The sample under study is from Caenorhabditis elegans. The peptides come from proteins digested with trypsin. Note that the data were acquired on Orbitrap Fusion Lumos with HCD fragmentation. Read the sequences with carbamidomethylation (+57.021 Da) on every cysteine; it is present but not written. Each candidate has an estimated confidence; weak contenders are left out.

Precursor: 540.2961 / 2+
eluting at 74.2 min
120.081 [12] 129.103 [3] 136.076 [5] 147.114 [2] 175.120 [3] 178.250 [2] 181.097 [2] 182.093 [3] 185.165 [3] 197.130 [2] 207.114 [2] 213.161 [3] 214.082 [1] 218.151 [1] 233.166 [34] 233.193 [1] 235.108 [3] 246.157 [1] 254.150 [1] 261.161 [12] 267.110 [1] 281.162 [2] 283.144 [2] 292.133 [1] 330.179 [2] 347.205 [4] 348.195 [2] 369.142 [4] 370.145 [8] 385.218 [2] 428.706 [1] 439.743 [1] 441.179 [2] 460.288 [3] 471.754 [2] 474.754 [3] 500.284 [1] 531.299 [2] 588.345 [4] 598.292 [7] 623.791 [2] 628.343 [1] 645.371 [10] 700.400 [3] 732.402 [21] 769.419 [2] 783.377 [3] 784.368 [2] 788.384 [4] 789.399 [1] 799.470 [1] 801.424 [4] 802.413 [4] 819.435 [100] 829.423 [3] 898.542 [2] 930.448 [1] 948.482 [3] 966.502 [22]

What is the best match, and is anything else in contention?
IFSSGQLTAR
Confidence in the match: 0.99

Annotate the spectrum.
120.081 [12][imm F] 129.103 [3][n/a] 136.076 [5][n/a] 147.114 [2][n/a] 175.120 [3][y1] 178.250 [2][n/a] 181.097 [2][n/a] 182.093 [3][n/a] 185.165 [3][n/a] 197.130 [2][n/a] 207.114 [2][int(FS-CO)] 213.161 [3][n/a] 214.082 [1][n/a] 218.151 [1][n/a] 233.166 [34][a2] 233.193 [1][n/a] 235.108 [3][int(FS)] 246.157 [1][y2] 254.150 [1][n/a] 261.161 [12][b2] 267.110 [1][n/a] 281.162 [2][n/a] 283.144 [2][n/a] 292.133 [1][n/a] 330.179 [2][b3-H2O] 347.205 [4][y3] 348.195 [2][b3] 369.142 [4][n/a] 370.145 [8][n/a] 385.218 [2][n/a] 428.706 [1][n/a] 439.743 [1][n/a] 441.179 [2][n/a] 460.288 [3][y4] 471.754 [2][n/a] 474.754 [3][y9-H2O++] 500.284 [1][n/a] 531.299 [2][parent-H2O++] 588.345 [4][y5] 598.292 [7][n/a] 623.791 [2][n/a] 628.343 [1][y6-NH3] 645.371 [10][y6] 700.400 [3][n/a] 732.402 [21][y7] 769.419 [2][n/a] 783.377 [3][n/a] 784.368 [2][n/a] 788.384 [4][n/a] 789.399 [1][n/a] 799.470 [1][n/a] 801.424 [4][y8-H2O] 802.413 [4][y8-NH3] 819.435 [100][y8] 829.423 [3][n/a] 898.542 [2][n/a] 930.448 [1][n/a] 948.482 [3][n/a] 966.502 [22][y9]

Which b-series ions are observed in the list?
b2 and b3.

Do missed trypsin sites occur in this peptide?
Zero missed sites.

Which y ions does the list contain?
y1, y2, y3, y4, y5, y6, y7, y8 and y9.

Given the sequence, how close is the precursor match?
The calculated value is m/z 540.2958, and the resulting error is +0.5 ppm.